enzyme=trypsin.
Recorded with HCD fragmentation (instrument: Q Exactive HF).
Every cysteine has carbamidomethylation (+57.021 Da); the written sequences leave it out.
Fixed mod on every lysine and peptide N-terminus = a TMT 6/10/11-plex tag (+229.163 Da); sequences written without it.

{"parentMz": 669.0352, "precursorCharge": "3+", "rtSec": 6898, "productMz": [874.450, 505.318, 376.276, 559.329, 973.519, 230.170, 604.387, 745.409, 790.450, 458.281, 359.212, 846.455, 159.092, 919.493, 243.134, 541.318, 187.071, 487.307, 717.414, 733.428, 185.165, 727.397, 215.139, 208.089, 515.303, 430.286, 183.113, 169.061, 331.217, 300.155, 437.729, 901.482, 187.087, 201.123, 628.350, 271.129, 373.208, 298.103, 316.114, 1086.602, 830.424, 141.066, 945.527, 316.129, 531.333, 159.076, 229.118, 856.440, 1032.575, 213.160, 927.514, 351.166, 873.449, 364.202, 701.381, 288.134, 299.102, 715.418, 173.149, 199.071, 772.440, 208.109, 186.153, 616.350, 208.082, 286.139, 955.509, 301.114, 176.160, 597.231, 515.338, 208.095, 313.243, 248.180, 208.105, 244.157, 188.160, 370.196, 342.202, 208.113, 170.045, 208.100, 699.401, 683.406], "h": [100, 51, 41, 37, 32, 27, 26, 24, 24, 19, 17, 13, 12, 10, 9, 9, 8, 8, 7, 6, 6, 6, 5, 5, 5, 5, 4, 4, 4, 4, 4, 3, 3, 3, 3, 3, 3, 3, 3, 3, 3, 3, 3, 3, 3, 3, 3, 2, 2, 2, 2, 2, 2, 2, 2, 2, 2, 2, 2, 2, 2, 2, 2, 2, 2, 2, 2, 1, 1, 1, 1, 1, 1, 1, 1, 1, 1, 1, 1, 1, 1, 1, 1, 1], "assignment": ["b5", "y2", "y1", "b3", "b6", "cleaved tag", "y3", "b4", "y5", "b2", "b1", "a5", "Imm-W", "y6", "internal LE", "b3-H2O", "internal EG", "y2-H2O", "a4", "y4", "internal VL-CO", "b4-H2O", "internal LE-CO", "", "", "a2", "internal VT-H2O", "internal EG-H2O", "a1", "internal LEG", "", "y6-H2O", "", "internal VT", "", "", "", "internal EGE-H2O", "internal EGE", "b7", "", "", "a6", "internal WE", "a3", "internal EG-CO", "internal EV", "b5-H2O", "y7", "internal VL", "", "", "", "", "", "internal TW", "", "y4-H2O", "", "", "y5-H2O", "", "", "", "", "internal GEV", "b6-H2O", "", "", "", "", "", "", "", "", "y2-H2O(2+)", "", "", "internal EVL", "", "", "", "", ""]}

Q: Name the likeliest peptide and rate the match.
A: EVTWEVLEGEVEK
Conf.: 99%
Competing matches: none close

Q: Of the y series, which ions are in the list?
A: y1, y2, y3, y4, y5, y6 and y7.